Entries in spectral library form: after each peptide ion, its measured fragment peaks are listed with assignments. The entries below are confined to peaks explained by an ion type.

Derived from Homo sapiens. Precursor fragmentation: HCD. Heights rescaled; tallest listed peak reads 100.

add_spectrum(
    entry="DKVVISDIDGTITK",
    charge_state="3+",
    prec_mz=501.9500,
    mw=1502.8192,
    peaks=[(129.103, 10, "y1-H2O"), (130.087, 4, "y1-NH3"), (147.113, 7, "y1"), (159.077, 1, "int GT"), (171.150, 1, "int VV-CO"), (173.129, 5, "int IS-CO"), (175.072, 1, "int SD-CO"), (183.113, 3, "int IS-H2O"), (185.165, 26, "int VI-CO"), (199.145, 2, "int VV"), (201.124, 19, "int IS"), (203.067, 11, "int SD"), (213.161, 11, "int VI"), (215.140, 3, "int TI"), (226.119, 7, "b2-H2O"), (229.119, 8, "int DI"), (230.151, 3, "y2-H2O"), (244.129, 7, "b2"), (248.161, 21, "y2"), (256.093, 3, "int DGT-H2O"), (274.104, 4, "int DGT"), (282.184, 5, "int VIS-H2O"), (298.141, 4, "int ISD-H2O"), (300.193, 3, "int VIS"), (312.230, 1, "int VVI"), (316.150, 6, "int ISD"), (325.188, 8, "b3-H2O"), (343.200, 8, "b3"), (343.236, 1, "y3-H2O"), (361.246, 7, "y3"), (373.210, 3, "int GTIT"), (374.218, 1, "y7 2+"), (387.188, 1, "int IDGT"), (414.272, 3, "a4"), (424.260, 1, "b4-H2O"), (425.242, 3, "b4-NH3"), (431.180, 4, "int SDID"), (442.268, 33, "b4"), (462.294, 3, "y4"), (519.316, 48, "y5"), (527.354, 4, "a5"), (537.343, 3, "b5-H2O"), (555.352, 26, "b5"), (616.334, 13, "y6-H2O"), (624.376, 3, "b6-H2O"), (634.343, 100, "y6"), (642.385, 5, "b6"), (729.420, 3, "y7-H2O"), (739.404, 7, "b7-H2O"), (747.427, 15, "y7"), (757.411, 53, "b7"), (862.460, 5, "y8"), (949.484, 4, "y9")]
)
P(correct): 0.99

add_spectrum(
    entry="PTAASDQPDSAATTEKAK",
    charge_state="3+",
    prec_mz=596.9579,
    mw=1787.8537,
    peaks=[(129.102, 100, "y1-H2O"), (147.113, 6, "y1"), (171.113, 27, "a2"), (181.097, 9, "b2-H2O"), (199.108, 27, "b2"), (201.123, 8, "y2-NH3"), (218.150, 6, "y2"), (252.134, 10, "b3-H2O"), (270.145, 10, "b3"), (282.109, 11, "int PDS-H2O"), (300.119, 9, "int PDS"), (331.125, 7, "int SDQ"), (341.181, 21, "b4"), (345.176, 7, "int AATT"), (346.245, 9, "y3"), (403.181, 5, "int ATTE"), (410.203, 8, "b5-H2O"), (428.212, 6, "b5"), (525.230, 13, "b6-H2O"), (543.241, 23, "b6"), (559.787, 15, "y11 2+"), (576.333, 14, "y5"), (653.287, 5, "b7-H2O"), (671.296, 15, "b7"), (677.382, 28, "y6"), (748.421, 28, "y7"), (819.455, 18, "y8"), (906.485, 19, "y9"), (1021.510, 14, "y10"), (1118.571, 27, "y11")]
)
P(correct): 0.99